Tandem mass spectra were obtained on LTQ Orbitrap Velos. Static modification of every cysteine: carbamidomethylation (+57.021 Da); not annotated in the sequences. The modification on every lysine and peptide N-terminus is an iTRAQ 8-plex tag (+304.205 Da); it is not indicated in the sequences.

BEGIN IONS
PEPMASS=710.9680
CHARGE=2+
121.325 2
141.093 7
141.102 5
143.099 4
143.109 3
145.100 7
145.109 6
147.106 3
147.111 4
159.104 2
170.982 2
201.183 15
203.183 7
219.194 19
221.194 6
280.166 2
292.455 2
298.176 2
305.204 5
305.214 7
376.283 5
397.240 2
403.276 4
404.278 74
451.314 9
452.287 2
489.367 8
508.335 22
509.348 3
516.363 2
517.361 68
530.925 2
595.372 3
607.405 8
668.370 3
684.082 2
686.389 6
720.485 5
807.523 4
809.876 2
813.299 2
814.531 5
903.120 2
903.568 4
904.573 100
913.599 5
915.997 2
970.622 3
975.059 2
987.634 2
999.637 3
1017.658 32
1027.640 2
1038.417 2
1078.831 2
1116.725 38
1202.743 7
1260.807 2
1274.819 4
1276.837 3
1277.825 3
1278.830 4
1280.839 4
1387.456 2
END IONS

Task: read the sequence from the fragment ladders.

Neutral mass 1419.921 Da (precursor m/z 710.9680, 2+).

We read the y series from the C-terminus, starting from water plus a proton (19.018):
y1 451.314: +432.296 = K(+304.21)
y2 508.335: +57.021 = G
y3 607.405: +99.070 = V
y4 720.485: +113.080 = L/I
y5 807.523: +87.038 = S
y6 904.573: +97.050 = P
y7 1017.658: +113.085 = L/I
From the last y ion up to MH+: 403.27 = V with the terminal +304.21

b-ion ladder, read starting at the N-terminus, from a single proton (1.007):
b1 404.278: +403.271 = V with the terminal +304.21
b2 517.361: +113.083 = L/I
b? 814.531: +297.170 = a gap of unknown composition
b? 913.599: +99.068 = V
b? 970.622: +57.023 = G
Subtract the last b ion from the whole peptide (MH+, less water): 432.30 = K(+304.21)

Sequence matched: VIPSLVGK (theoretical mass 1419.927 Da). Note that the steps do not separate L from I.

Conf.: very strong
Ion assignments: 451.314: y1, 508.335: y2, 607.405: y3, 720.485: y4, 807.523: y5, 904.573: y6, 1017.658: y7, 404.278: b1, 517.361: b2, 814.531: b5, 913.599: b6, 970.622: b7, 999.637: y7-H2O, 376.283: a1, 489.367: a2, 280.166: internal IPS-H2O, 298.176: internal IPS, 397.240: internal PSLV, 305.214: tag ion, 509.348: y2 isotope